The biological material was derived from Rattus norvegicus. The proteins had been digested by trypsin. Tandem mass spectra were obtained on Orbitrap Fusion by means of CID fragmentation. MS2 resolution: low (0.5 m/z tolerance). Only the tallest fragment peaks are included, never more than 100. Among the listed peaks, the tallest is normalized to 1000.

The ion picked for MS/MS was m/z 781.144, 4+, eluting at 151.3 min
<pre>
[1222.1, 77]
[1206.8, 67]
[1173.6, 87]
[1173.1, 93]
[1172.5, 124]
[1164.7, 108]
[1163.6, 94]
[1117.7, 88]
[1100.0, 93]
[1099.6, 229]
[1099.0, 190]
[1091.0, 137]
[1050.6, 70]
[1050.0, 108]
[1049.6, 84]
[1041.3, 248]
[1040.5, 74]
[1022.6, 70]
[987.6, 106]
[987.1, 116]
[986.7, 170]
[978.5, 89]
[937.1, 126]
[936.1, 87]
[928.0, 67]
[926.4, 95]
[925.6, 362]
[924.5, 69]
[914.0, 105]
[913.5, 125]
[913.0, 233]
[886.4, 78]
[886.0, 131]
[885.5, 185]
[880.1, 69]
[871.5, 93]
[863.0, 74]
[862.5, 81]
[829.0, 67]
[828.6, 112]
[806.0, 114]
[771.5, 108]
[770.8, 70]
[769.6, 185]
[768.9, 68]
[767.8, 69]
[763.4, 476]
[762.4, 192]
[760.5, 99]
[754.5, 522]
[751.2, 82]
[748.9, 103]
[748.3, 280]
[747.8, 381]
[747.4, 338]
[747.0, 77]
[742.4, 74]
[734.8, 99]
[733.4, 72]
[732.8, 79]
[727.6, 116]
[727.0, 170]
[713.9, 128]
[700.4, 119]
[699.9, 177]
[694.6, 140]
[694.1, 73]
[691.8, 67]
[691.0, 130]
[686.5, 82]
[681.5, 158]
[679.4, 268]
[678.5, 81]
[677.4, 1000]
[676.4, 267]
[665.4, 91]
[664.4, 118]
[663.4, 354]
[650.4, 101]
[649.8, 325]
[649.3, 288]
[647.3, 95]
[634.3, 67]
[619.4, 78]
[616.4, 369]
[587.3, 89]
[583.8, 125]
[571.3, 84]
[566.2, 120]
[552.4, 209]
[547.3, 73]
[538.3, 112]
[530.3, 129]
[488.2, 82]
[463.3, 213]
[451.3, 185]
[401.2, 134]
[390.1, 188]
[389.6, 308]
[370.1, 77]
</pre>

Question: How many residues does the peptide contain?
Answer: 21 residues.

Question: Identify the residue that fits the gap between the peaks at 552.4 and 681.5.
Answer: The peaks are 129.1 apart, matching glutamate (E) with residue mass 129.0.

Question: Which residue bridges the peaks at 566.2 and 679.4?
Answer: The distance between the peaks is 113.2, which fits the residue mass of leucine or isoleucine (L/I), 113.1.

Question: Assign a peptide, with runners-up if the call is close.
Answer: [iTRAQ8plex]-NM[Oxidation]IPFDQMTIDDLNEVFPETK[iTRAQ8plex], probable or [iTRAQ8plex]-NMIPFDQM[Oxidation]TIDDLNEVFPETK[iTRAQ8plex], outside chance
These differ only in where the modification sits.

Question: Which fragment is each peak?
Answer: 925.6 -> y5+, 747.4 -> b10-H2O++, 679.4 -> b3+, 913.0 -> y13++, 552.4 -> y2+, 1099.0 -> b16++, 451.3 -> y1+, 681.5 -> y3+, 1172.5 -> b17++, 566.2 -> b2+, 806.0 -> y11++, 538.3 -> a2+, 871.5 -> b12++, 978.5 -> y14++, 1049.6 -> b15++, 862.5 -> y12++ or b12-H2O++, 1222.1 -> y18++, 1040.5 -> b15-H2O++, 634.3 -> y8++, 928.0 -> b13++

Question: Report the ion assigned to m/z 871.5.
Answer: The signal at m/z 871.5 is annotated b12++: the first 12 residues (NMIPFDQMTIDD), charge 2+.